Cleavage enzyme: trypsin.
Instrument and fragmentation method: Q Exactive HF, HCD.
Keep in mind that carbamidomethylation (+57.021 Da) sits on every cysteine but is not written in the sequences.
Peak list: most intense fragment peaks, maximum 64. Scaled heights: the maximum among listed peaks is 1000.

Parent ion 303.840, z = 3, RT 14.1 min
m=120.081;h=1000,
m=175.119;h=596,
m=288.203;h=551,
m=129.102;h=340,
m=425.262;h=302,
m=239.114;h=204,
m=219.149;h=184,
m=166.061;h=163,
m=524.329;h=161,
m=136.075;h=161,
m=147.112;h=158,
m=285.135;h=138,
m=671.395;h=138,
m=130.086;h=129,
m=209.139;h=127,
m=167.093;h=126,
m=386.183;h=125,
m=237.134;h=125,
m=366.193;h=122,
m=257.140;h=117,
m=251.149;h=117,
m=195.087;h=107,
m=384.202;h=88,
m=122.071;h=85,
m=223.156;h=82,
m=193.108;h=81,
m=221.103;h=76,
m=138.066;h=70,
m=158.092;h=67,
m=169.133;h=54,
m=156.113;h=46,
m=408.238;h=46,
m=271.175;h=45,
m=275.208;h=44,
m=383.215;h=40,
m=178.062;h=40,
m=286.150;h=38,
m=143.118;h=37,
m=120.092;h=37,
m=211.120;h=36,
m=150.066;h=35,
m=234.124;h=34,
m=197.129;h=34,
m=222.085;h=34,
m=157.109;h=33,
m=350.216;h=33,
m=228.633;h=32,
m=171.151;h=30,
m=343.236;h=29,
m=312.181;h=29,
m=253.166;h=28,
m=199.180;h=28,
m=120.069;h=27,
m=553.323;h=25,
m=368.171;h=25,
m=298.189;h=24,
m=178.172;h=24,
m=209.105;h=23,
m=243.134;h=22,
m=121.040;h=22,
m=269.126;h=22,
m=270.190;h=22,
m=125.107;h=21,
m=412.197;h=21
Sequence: THFVHLR [0.98]
Modifications: none | Bond coverage: 5 of 6 | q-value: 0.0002 | Order not fixed by the main ion series: T1-H2
Peaks accounted for: y1 = 175.119, y2 = 288.203, y3 = 425.262, y4 = 524.329, y5 = 671.395, b2 = 239.114, b3 = 386.183, y1-H2O = 157.109, y1-NH3 = 158.092, y2-H2O = 270.190, y2-NH3 = 271.175, y3-NH3 = 408.238, b2-H2O = 221.103, b3-H2O = 368.171, b4-H2O(2+) = 234.124, a2 = 211.120, internal-VH-CO = 209.139, internal-HL-CO = 223.156, internal-VH = 237.134, internal-HL = 251.149, internal-HF-CO = 257.140, internal-HF = 285.135, internal-VHL = 350.216, internal-HFV = 384.202, imm F = 120.081